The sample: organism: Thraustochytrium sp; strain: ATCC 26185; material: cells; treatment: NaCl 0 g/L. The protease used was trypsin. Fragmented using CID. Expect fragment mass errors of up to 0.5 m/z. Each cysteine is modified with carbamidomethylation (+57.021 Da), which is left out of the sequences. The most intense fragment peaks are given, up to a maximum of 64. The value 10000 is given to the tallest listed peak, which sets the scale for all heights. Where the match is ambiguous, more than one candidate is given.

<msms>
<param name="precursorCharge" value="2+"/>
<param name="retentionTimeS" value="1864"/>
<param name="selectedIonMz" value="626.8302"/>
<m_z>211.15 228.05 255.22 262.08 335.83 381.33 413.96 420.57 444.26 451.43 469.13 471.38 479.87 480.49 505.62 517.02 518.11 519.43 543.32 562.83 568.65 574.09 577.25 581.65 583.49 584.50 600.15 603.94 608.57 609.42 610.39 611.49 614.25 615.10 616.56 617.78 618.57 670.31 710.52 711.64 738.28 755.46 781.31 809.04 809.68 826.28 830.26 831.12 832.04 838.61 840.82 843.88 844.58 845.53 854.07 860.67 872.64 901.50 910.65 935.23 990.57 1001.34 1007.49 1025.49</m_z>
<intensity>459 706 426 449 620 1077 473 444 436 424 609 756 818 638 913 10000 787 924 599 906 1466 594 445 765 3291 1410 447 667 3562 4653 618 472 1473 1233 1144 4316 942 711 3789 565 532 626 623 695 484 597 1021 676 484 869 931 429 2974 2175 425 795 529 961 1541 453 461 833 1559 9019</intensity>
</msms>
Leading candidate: VQDTVETVFSK [0.99]
Formula: C55H89N13O20
Monoisotopic mass: 1251.6347 Da
Precursor error: +8.9 ppm
Share of listed intensity explained: 32%
Bond coverage: 6 of 10
Neutral mass: 1251.646 Da
Residues the ladder does not order: V1-Q2, E6-T7, F9-K11
Peak assignments: b2-NH3 (211.15) | y3 (381.33) | b4 (444.26) | y4 (480.49) | b5 (543.32) | precursor-H2O 2+ (617.78) | y6 (710.52) | y6 isotope (711.64) | b7-H2O (755.46) | y7 (809.68) | a8 (844.58) | b8 (872.64) | y8 (910.65) | y9 (1025.49)